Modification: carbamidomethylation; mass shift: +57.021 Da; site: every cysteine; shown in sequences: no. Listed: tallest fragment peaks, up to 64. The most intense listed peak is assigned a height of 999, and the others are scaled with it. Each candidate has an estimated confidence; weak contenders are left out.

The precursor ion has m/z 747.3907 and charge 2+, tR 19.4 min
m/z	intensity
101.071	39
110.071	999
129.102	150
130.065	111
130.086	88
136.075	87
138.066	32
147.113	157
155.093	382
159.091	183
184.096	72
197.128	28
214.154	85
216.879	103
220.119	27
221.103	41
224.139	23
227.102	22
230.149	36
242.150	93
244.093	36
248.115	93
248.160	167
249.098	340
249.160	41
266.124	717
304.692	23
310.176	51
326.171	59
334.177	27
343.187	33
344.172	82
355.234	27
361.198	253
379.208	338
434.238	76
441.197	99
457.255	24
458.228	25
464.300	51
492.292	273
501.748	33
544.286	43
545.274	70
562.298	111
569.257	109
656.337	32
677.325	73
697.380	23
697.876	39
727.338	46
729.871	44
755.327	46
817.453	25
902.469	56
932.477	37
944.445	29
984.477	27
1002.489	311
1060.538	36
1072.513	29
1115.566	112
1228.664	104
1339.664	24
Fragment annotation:
101.071  immonium Q
110.071  immonium H
129.102  y1-H2O
130.086  y1-NH3
147.113  y1
159.091  immonium W
214.154  internal QI-CO
230.149  y2-H2O
242.150  internal QI
244.093  internal DQ
248.115  b2-H2O
248.160  y2
249.098  b2-NH3
266.124  b2
326.171  internal PK(+100.02)
355.234  internal QIL
361.198  b3-H2O
379.208  b3
434.238  y3
441.197  internal PK(+100.02)D
458.228  b7-NH3++
464.300  a4
492.292  b4
501.748  y7++
544.286  y4-H2O
545.274  y4-NH3
562.298  y4
569.257  internal PK(+100.02)DQ
677.325  y5
817.453  b6
932.477  b7
984.477  y7-H2O
1002.489  y7
1060.538  b8
1115.566  y8
1228.664  y9
Top hit: HQILPK(+100.02)DQWTK, 0.99
Molecular formula: C68H104N18O20; Calculated monoisotopic mass: 1492.7674 Da; Share of listed intensity explained: 78%; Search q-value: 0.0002; Protein: Cytochrome b-c1 complex subunit 7 (Uqcrb, Q9D855); Protein positions: 73-83; Neutral mass: 1492.767 Da

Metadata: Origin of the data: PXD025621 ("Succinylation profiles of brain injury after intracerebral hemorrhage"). Biological source: Mus musculus. Recorded for this sample: strain: C57BL/6; material: brain tissue; treatment: sham (saline injection); time: 3 days after surgery; extract: succinyllysine-enriched peptides. The digestion used trypsin. The instrument was Q Exactive HF, and the fragmentation method was HCD.